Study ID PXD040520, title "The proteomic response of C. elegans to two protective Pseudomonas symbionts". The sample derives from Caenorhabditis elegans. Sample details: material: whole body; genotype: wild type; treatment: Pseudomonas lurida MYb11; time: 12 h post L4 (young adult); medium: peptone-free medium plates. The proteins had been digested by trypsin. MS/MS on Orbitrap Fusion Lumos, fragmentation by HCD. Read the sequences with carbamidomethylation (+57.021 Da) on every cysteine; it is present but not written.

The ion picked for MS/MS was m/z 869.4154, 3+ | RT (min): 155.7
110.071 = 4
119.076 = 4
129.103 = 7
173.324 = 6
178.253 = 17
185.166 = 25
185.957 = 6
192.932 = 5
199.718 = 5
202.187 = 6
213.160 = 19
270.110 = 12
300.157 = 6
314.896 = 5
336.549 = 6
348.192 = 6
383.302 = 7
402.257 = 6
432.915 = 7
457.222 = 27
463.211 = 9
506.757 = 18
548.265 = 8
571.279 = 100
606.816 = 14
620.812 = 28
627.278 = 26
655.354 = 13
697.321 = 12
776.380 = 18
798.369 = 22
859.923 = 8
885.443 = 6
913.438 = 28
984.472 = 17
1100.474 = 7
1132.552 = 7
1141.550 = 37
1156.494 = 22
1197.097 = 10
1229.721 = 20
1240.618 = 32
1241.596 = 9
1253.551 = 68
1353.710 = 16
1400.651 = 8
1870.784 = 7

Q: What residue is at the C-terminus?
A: Lysine [K].

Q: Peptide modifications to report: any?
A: Yes (cyclisation to pyroglutamate on the N-terminus).

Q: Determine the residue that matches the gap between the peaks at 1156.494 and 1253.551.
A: The distance between the peaks is 97.057, which fits the residue mass of proline (P), 97.053.

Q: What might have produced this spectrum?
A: (-17.03)-QWLHLDHVEVLPGDWTSFDNSK
P(correct): 0.99

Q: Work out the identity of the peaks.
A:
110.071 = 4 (immonium H)
119.076 = 4 (?)
129.103 = 7 (y1-H2O+)
173.324 = 6 (?)
178.253 = 17 (?)
185.166 = 25 (VL-CO internal)
185.957 = 6 (?)
192.932 = 5 (?)
199.718 = 5 (?)
202.187 = 6 (?)
213.160 = 19 (VL internal)
270.110 = 12 (PGD internal)
300.157 = 6 (?)
314.896 = 5 (?)
336.549 = 6 (?)
348.192 = 6 (y3+)
383.302 = 7 (?)
402.257 = 6 (?)
432.915 = 7 (?)
457.222 = 27 (b7++)
463.211 = 9 (?)
506.757 = 18 (b8++)
548.265 = 8 (b4+)
571.279 = 100 (b9++)
606.816 = 14 (?)
620.812 = 28 (b10++)
627.278 = 26 (y11++)
655.354 = 13 (?)
697.321 = 12 (y6+)
776.380 = 18 (b6+)
798.369 = 22 (y7+)
859.923 = 8 (?)
885.443 = 6 (a7+)
913.438 = 28 (b7+)
984.472 = 17 (?)
1100.474 = 7 (?)
1132.552 = 7 (?)
1141.550 = 37 (b9+)
1156.494 = 22 (y10+)
1197.097 = 10 (?)
1229.721 = 20 (?)
1240.618 = 32 (b10+)
1241.596 = 9 (?)
1253.551 = 68 (y11+)
1353.710 = 16 (b11+)
1400.651 = 8 (?)
1870.784 = 7 (?)

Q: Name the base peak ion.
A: m/z 571.279 is identified as b9++, representing the first 9 residues (QWLHLDHVE), charge 2+.

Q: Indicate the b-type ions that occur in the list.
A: b4, b6, b7, b8, b9, b10 and b11.